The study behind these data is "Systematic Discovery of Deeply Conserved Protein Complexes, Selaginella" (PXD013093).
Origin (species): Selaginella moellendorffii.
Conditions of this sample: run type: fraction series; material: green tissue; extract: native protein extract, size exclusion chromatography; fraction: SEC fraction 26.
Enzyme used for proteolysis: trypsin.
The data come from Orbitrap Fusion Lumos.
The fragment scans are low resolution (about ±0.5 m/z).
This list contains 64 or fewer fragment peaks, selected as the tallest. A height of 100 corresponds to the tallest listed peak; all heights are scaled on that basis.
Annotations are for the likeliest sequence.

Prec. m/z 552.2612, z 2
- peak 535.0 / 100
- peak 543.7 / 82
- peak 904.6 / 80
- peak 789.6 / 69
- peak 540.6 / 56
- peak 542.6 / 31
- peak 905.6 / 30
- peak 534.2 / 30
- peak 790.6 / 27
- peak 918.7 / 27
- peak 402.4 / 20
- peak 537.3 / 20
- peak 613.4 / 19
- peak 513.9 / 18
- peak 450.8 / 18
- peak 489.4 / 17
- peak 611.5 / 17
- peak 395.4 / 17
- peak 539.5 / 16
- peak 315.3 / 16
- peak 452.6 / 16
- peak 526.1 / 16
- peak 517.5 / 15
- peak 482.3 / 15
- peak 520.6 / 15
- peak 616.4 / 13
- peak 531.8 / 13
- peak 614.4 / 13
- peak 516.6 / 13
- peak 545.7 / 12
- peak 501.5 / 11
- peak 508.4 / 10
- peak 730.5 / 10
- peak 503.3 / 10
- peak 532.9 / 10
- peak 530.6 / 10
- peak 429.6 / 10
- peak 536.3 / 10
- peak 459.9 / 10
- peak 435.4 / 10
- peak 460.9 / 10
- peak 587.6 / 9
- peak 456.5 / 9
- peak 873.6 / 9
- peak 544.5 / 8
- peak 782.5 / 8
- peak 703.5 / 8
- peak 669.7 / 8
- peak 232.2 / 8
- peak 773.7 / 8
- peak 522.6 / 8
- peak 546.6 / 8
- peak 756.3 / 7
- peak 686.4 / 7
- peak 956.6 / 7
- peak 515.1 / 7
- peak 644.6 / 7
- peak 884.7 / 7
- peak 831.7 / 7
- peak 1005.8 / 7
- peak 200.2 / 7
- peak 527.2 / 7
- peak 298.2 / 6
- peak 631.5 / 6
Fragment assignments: 200.2 -> b(2), 298.2 -> b(3)-NH3, 315.3 -> b(3), 395.4 -> y(6)^2 or b(4)-NH3, 435.4 -> y(3), 540.6 -> b(5), 543.7 -> parent-H2O^2, 669.7 -> b(6), 782.5 -> b(7), 789.6 -> y(6), 790.6 -> y(6) isotope, 904.6 -> y(7), 905.6 -> y(7) isotope
Best candidate: AQDPQELM[Oxidation]R (prob. 0.99)
PTMs: oxidation on M8 | Formula: C44H74N14O17S | Calculated mass: 1102.5077 Da | Precursor mass error: +0.1 ppm | Explained intensity: 37% | Source protein: Chorismate mutase (SELMODRAFT_83369, D8R1Y1) | Protein's organism: Selaginella moellendorffii | Measured neutral mass: 1102.508 Da